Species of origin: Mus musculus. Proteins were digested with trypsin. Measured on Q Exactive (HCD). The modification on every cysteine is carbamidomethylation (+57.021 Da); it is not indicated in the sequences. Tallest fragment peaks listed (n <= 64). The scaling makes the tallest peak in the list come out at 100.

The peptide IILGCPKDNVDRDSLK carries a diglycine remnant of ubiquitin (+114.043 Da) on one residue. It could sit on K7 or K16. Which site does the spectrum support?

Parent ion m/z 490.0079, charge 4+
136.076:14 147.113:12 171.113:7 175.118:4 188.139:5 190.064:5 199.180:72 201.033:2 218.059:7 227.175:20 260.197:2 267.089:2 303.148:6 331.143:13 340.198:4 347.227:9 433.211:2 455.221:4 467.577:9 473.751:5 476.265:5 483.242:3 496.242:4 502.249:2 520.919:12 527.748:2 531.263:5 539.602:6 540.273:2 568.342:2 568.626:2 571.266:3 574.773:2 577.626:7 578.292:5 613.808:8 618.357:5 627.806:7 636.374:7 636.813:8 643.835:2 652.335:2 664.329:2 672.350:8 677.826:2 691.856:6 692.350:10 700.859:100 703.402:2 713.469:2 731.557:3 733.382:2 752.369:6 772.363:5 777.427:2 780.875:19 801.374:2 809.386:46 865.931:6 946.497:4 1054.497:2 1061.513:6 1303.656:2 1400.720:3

The fragment evidence, y1 at 147.113, y3 at 347.227 and y9 at 1061.513, agrees with K7 but not with K16. The peptide is IILGCPK[+114.0429]DNVDRDSLK; the site is K7.

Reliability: 99%
Labelled peaks: y11^2+ 700.859 | a2 199.180 | y13^2+ 809.386 | b2 227.175 | y12^2+ 780.875 | internal LGC 331.143 | y12^3+ 520.919 | y1 147.113 | y11-17^2+ 692.350 | y11^3+ 467.577 | y3 347.227 | internal LG 171.113 | y14^3+ 577.626 | internal GC 218.059 | y9 1061.513 | y14^2+ 865.931 | y11-18^2+ 691.856 | y8^2+ 473.751 | y12-17^2+ 772.363 | y9^2+ 531.263 | internal GC-28 190.064 | y5 618.357 | y8 946.497 | internal PK[+114.0429] 340.198 | y11 1400.720 | y10^2+ 652.335 | y6 733.382 | y10 1303.656 | y2 260.197